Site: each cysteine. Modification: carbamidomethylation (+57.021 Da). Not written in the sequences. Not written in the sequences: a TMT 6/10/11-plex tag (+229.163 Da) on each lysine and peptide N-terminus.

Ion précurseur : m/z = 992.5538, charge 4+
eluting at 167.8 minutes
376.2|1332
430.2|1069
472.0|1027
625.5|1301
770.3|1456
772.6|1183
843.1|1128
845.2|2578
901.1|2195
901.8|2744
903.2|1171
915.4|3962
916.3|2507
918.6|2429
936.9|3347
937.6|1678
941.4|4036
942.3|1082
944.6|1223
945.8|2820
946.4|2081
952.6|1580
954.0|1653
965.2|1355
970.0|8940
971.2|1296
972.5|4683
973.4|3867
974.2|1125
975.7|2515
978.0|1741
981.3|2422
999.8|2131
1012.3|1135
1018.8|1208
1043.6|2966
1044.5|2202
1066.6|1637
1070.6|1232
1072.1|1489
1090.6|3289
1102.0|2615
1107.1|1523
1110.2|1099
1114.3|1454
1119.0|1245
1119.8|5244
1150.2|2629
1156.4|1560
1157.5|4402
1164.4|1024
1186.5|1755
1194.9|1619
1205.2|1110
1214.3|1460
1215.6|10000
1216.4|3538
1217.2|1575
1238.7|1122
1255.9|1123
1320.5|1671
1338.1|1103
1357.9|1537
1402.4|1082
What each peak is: 915.4: y8 | 972.5: y9 +G | 1043.6: y10 +A | 1215.6: y12 +TA | 901.1: b15++ | 936.9: b16++ +A | 1320.5: b23++ | 916.3: y8 M+1 | 1044.5: y10 M+1 | 1216.4: y12 M+1
Call: QAERPAPPSANLLILATPDIMPILTAAGPTNVDLTR
Certainty: 0.90
Chemical formula: C173[13C]4H297N46[15N]O53S
Precursor mass error: +1.2 ppm
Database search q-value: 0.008
Protein: DNA2/NAM7 helicase helicase domain-containing protein (PAPYR_4794, A0ABQ8UPK2)
Observed mass: 3966.186 Da

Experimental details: The analysed material came from Paratrimastix pyriformis. Experimental condition: material: cells; tmt channels: differential centrifugation subcellular fractions (LOPIT). The digest was prepared with trypsin. Acquisition details: instrument Orbitrap Fusion, fragmentation CID. Low-resolution MS/MS; allow 0.5 m/z on fragment masses.